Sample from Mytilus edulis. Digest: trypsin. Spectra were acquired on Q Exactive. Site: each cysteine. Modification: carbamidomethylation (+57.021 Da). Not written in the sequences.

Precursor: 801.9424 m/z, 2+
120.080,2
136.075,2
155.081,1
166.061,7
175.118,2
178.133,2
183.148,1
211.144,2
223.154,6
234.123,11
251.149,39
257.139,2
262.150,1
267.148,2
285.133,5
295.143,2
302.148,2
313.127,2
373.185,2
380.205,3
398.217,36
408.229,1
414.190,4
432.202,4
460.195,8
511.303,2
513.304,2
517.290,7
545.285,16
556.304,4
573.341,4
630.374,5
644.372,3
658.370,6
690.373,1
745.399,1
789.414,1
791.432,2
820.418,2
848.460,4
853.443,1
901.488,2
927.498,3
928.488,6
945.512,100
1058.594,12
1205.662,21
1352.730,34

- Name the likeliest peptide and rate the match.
    LHFFIPGFAPLTSR - 99%

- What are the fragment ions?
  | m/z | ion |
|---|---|
| 120.080 | imm. F |
| 155.081 | PG internal |
| 175.118 | y1 |
| 183.148 | IP-CO internal |
| 211.144 | IP internal |
| 223.154 | a2 |
| 251.149 | b2 |
| 257.139 | HF-CO internal |
| 262.150 | y2 |
| 267.148 | FF-CO internal |
| 285.133 | HF internal |
| 295.143 | FF internal |
| 302.148 | PGF internal |
| 373.185 | PGFA internal |
| 380.205 | b3-H2O |
| 398.217 | b3 |
| 408.229 | FFI internal |
| 432.202 | HFF internal |
| 517.290 | a4 |
| 545.285 | b4 |
| 556.304 | y5-NH3 |
| 630.374 | a5 |
| 644.372 | y6 |
| 658.370 | b5 |
| 745.399 | y13^2 |
| 791.432 | y7 |
| 848.460 | y8 |
| 927.498 | y9-H2O |
| 928.488 | y9-NH3 |
| 945.512 | y9 |
| 1058.594 | y10 |
| 1205.662 | y11 |
| 1352.730 | y12 |

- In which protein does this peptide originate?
  Tubulin beta chain (MEDL_13753, A0A8S3QW29), residues 263 to 276; the same sequence is also encoded elsewhere (other genes: 2).